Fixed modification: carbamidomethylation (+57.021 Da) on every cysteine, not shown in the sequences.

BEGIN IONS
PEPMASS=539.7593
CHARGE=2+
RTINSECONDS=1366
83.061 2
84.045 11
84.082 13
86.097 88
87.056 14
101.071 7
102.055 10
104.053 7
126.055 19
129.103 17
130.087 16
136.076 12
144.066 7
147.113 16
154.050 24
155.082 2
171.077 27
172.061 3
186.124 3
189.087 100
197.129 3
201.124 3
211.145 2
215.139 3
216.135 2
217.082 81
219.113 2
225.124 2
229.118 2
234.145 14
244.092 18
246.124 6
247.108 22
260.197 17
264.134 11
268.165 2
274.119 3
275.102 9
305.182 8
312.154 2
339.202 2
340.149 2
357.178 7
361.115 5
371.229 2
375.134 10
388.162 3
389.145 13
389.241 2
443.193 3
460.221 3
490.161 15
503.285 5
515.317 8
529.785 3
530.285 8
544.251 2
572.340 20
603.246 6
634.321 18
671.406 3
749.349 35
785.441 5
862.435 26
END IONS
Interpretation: SEIDMNEIK
Probability correct: 99%
PTMs: none; Calculated mass: 1077.5012 Da; Precursor error: +2.6 ppm; From protein: Annexin A1 (Anxa1, P10107)
Peak assignments: 189.09 a2+, 86.10 imm(L/I), 217.08 b2+, 749.35 y6+, 862.44 y7+, 634.32 y5+, 244.09 NE internal, 260.20 y2+, 129.10 y1-H2O+, 147.11 y1+, 130.09 y1-NH3+, 490.16 DMNE internal, 87.06 imm(N), 84.08 imm(K-NH3), 84.05 imm(E-H2O), 375.13 MNE internal, 102.06 imm(E), 357.18 NEI internal, 104.05 imm(M), 503.29 y4+, 361.12 DMN internal, 201.12 ID-CO internal, 389.24 y3+, 371.23 y3-H2O+, 229.12 ID internal, 312.15 b3-H2O+

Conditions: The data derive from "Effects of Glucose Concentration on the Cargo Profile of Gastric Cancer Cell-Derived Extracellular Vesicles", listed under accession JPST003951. Sample origin: Mus musculus. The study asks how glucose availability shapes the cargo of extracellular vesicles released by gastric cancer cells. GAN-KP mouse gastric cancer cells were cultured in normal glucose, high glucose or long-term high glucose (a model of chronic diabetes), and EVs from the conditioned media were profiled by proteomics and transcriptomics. Recorded for this sample: strain: GAN-KP gastric cancer cells; material: extracellular vesicles from conditioned medium. Digestion of the proteins employed trypsin. Data were collected on Q Exactive.